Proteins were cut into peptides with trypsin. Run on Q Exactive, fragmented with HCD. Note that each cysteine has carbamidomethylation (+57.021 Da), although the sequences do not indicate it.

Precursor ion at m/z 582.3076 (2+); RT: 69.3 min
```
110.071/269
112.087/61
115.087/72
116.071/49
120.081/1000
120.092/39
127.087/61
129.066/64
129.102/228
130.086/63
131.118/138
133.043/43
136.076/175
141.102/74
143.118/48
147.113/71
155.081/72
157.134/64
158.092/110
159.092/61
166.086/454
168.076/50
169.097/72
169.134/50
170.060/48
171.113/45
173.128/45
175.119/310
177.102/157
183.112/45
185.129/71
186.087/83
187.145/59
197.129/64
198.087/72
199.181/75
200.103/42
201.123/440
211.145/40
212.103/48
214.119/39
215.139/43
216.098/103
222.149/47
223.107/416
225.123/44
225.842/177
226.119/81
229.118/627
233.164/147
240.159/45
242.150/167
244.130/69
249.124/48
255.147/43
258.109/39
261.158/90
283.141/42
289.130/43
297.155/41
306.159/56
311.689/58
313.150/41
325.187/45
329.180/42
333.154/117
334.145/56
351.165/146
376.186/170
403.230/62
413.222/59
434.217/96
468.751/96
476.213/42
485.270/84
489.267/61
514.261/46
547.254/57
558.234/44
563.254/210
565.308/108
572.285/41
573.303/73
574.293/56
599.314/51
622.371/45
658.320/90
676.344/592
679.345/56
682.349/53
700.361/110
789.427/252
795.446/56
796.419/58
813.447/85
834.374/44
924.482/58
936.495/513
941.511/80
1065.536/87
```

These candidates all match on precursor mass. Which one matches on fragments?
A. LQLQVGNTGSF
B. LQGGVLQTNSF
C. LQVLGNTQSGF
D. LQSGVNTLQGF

The peptide is LQSGVNTLQGF (D). Compare the matched b and y ions: 2 for A, 2 for B, 4 for C and 11 for D.

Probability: 99%
Annotation: immonium F 120.08, y1 166.09, y2 223.11, b2-NH3 225.12, int. SGV-H2O 226.12, b2 242.15, int. SGV 244.13, b3 329.18, y3-H2O 333.15, y3 351.17, b5 485.27, precursor-H2O²⁺ 573.30, b6 599.31, y6 679.35, b7-H2O 682.35, b7 700.36, b8-NH3 796.42, b8 813.45, b9-NH3 924.48, b9 941.51